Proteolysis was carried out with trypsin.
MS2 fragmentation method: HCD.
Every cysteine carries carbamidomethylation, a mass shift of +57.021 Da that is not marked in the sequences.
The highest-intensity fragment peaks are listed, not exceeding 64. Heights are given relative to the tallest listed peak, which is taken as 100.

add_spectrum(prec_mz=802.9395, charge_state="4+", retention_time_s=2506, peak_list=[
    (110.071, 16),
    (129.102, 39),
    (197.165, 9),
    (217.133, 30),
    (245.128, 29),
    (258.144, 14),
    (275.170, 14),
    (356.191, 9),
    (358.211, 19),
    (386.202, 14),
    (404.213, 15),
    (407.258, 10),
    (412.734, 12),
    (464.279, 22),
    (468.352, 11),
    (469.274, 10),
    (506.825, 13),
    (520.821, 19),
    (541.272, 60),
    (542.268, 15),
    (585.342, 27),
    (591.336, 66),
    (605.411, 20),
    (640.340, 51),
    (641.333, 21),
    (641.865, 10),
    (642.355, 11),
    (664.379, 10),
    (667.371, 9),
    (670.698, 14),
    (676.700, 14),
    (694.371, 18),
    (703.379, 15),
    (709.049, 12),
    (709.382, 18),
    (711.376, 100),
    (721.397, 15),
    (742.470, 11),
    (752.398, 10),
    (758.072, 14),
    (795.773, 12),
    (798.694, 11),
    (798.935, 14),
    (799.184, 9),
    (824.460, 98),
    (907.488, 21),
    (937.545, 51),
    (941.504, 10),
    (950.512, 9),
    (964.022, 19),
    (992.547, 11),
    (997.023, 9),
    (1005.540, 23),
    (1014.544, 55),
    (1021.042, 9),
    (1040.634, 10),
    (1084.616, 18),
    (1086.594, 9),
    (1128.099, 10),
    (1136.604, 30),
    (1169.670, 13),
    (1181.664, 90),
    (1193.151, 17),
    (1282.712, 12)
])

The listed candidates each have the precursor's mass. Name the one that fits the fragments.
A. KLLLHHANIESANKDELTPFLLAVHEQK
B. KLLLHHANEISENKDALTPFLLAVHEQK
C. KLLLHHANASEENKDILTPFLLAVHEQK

A fits best.

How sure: secure, 99%
Fragment matches: 110.071 [immonium H], 129.102 [y1-H2O], 217.133 [int. PF-CO], 245.128 [int. PF], 258.144 [y2-NH3], 275.170 [y2], 356.191 [y6^2+], 358.211 [int. PFL], 386.202 [y3-H2O], 404.213 [y3], 407.258 [b7^2+], 412.734 [y7^2+], 464.279 [b8^2+], 468.352 [b4], 469.274 [y8^2+], 520.821 [b9^2+], 541.272 [y4], 585.342 [b10^2+], 591.336 [y10^2+], 605.411 [b5], 640.340 [y5], 641.865 [y11^2+], 664.379 [b12^2+], 676.700 [b18^3+], 709.049 [b19^3+], 709.382 [b19^3+ M+1], 711.376 [y6], 721.397 [b13^2+], 742.470 [b6], 758.072 [b20^3+], 795.773 [b21^3+], 824.460 [y7], 937.545 [y8], 941.504 [y16^2+], 964.022 [b17^2+], 1005.540 [b18-H2O^2+], 1014.544 [b18^2+], 1040.634 [b9], 1084.616 [y9], 1128.099 [b20-NH3^2+], 1136.604 [b20^2+], 1169.670 [b10], 1181.664 [y10], 1193.151 [b21^2+], 1282.712 [y11]